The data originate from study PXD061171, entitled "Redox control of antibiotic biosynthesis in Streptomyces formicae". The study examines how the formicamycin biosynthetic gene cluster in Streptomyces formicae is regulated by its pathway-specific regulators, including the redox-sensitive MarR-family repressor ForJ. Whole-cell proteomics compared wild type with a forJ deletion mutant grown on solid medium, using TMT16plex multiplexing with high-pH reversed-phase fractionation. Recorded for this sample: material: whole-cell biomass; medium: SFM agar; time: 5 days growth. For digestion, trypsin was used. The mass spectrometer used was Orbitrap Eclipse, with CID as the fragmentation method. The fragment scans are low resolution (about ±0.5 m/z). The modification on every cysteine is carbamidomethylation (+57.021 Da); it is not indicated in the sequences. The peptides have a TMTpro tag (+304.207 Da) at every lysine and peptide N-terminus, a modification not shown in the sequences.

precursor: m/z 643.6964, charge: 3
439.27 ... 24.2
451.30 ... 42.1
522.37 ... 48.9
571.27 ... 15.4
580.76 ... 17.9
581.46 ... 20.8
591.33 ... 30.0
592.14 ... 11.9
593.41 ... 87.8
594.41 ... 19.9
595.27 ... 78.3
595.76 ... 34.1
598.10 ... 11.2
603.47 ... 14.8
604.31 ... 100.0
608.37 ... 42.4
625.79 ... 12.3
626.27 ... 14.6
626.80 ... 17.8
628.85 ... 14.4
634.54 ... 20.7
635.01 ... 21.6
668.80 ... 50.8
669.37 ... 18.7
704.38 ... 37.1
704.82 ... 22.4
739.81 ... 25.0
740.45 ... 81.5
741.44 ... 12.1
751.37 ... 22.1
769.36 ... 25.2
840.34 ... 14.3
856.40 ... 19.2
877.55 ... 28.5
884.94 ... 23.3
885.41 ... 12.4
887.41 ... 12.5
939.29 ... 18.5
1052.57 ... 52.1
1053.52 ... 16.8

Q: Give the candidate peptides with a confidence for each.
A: DSFDAVLHFAAK (prob. 0.99)

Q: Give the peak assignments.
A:
m/z 593.41: y3
m/z 740.45: y4
m/z 595.27: b8(2+)
m/z 1052.57: b7
m/z 668.80: b9(2+)
m/z 522.37: y2
m/z 451.30: y1
m/z 704.38: b10(2+)
m/z 877.55: y5
m/z 769.36: b4
m/z 739.81: b11(2+)
m/z 439.27: y5(2+)
m/z 751.37: b4-H2O
m/z 594.41: y3 M+1
m/z 580.76: y8(2+)
m/z 1053.52: b7 M+1
m/z 626.27: a3
m/z 840.34: b5
m/z 741.44: y4 M+1